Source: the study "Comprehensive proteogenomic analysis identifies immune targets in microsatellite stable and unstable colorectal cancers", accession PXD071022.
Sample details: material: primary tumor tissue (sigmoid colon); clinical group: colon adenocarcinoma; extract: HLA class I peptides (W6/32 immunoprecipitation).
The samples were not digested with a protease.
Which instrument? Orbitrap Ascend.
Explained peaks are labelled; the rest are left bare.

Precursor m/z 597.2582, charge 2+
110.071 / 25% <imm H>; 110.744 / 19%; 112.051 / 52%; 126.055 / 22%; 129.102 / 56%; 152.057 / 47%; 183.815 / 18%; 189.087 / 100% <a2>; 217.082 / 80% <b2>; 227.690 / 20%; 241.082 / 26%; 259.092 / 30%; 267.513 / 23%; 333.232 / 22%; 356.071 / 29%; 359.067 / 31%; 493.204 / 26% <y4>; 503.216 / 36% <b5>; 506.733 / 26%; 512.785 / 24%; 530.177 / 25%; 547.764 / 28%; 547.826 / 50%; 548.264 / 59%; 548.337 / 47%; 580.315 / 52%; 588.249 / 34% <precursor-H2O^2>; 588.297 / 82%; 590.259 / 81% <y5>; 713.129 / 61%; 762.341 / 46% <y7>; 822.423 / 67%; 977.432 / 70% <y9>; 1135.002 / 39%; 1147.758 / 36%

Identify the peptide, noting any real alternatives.
SESQATPHSSY
Est. probability: 99%
Other possibilities: none found

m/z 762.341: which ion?
m/z 762.341 is assigned as y7, that is, the last 7 residues (ATPHSSY), charge 1+.